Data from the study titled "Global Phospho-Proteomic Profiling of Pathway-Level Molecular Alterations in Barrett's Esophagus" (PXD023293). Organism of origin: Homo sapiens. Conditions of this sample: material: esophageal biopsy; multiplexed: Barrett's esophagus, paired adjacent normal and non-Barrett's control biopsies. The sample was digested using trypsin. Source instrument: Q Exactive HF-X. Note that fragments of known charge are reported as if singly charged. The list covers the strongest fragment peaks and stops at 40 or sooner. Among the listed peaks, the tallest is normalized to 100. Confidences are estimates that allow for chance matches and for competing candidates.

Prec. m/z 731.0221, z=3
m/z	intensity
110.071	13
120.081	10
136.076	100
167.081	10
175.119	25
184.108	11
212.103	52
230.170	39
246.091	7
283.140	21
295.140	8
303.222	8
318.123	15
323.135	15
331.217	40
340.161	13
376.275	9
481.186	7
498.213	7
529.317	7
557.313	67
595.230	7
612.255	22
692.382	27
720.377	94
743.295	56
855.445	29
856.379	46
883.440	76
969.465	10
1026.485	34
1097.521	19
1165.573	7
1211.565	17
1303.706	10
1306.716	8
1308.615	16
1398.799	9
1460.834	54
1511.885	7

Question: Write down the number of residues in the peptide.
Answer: Peptide length = 16 residues.

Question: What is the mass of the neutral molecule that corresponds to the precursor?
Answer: The m/z less the proton mass (1.00728), all multiplied by 3, is 2190.044 Da.

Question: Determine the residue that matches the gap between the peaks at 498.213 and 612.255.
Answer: For a gap of 114.042, the match is asparagine (N), with residue mass 114.043.

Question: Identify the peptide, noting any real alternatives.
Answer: [+229.1629]-TPEYYPNAGLIMNYC[+57.0215]R (prob. 99%)

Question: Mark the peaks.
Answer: 136.08: Y immonium; 175.12: y1; 184.11: int(PN-CO); 212.10: int(PN); 230.17: intact tag; 246.09: int(MN); 283.14: int(PNA); 303.22: a1; 318.12: y2-NH3; 331.22: b1; 340.16: int(PNAG); 481.19: y3-NH3; 498.21: y3; 529.32: a3; 557.31: b3; 595.23: y4-NH3; 612.26: y4; 692.38: a4; 720.38: b4; 743.30: y5; 855.45: a5; 856.38: y6; 883.44: b5; 969.47: y7; 1026.49: y8; 1097.52: y9; 1165.57: b8; 1211.57: y10; 1308.62: y11

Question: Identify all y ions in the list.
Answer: y1, y3, y4, y5, y6, y7, y8, y9, y10 and y11.